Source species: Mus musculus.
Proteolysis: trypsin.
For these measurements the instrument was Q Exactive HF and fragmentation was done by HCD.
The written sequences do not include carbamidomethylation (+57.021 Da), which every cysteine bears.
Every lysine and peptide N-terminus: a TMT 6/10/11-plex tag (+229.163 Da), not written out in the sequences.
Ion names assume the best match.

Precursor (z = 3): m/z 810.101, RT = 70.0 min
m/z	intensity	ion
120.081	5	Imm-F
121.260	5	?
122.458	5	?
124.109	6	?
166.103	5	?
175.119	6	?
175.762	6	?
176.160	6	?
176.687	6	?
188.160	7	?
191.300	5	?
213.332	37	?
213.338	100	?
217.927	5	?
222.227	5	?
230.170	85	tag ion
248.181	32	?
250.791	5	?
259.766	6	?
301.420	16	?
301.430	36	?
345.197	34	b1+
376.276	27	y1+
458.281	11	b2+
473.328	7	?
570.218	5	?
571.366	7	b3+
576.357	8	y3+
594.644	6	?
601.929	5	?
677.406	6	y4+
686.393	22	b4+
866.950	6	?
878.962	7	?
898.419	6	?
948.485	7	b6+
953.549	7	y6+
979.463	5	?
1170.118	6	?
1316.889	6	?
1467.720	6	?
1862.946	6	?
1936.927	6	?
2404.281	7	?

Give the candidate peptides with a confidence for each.
DLIDFDDRQQIYTAEK
Match confidence: almost certain, 99%
Other possibilities: none

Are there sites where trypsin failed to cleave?
1 missed: after R8.

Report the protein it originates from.
Desmoplakin (Dsp, E9Q557), residues 2088 to 2103.

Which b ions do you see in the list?
b1, b2, b3, b4 and b6.

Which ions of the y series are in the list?
y1, y3, y4 and y6.